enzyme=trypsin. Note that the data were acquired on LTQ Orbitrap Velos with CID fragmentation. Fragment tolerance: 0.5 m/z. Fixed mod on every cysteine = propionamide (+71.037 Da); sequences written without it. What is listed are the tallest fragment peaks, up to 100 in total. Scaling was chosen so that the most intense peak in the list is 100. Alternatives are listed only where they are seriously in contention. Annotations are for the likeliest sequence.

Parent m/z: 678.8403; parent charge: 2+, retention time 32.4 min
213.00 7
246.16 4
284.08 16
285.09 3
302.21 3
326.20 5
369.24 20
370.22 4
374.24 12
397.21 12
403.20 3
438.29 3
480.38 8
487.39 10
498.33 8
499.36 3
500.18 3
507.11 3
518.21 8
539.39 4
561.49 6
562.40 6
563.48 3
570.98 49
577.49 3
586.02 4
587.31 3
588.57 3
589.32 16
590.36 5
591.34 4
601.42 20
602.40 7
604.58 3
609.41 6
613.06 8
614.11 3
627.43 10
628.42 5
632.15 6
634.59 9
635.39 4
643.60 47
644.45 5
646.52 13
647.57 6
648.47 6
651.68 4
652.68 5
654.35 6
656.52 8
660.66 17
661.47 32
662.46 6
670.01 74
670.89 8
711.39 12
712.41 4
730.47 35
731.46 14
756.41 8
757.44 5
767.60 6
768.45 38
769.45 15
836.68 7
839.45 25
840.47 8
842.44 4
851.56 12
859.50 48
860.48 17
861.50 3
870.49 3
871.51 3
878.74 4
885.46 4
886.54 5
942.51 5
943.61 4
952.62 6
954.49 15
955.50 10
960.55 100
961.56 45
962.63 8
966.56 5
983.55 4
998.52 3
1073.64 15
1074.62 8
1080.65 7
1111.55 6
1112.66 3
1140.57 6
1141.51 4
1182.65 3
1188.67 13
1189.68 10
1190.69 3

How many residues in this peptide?
Its length is 12 residues.

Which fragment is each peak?
y8+ 960.55 | precursor-H2O++ 670.01 | y7+ 859.50 | y11++ 643.60 | y8+ M+1 961.56 | y6+ 730.47 | y5+ 601.42 | a4+ 369.24 | y7+ M+1 860.48 | b3+ 284.08 | y9+ 1073.64 | y6+ M+1 731.46 | y10+ 1188.67 | b4+ 397.21 | y3+ 374.24 | y10+ M+1 1189.68 | b6+ 627.43 | y4+ 487.39 | y11-H2O++ 634.59 | b5+ 498.33 | b5-H2O+ 480.38 | b7+ 756.41 | y9+ M+1 1074.62 | y5+ M+1 602.40 | b6-H2O+ 609.41 | b10+ 1111.55 | b7+ M+1 757.44 | b6+ M+1 628.42 | b9-NH3+ 966.56 | y8-H2O+ 942.51 | y2+ 246.16 | b9+ 983.55 | b10+ M+1 1112.66 | b11+ 1182.65 | b5+ M+1 499.36 | b8+ 870.49

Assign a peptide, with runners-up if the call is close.
APDITEENLQAR (0.99)

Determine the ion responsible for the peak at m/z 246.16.
Ion: y2+. m/z: 246.16. Corresponds to the last 2 residues (AR), charge 1+.

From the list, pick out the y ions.
y2, y3, y4, y5, y6, y7, y8, y9, y10 and y11.

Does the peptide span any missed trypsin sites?
It has none.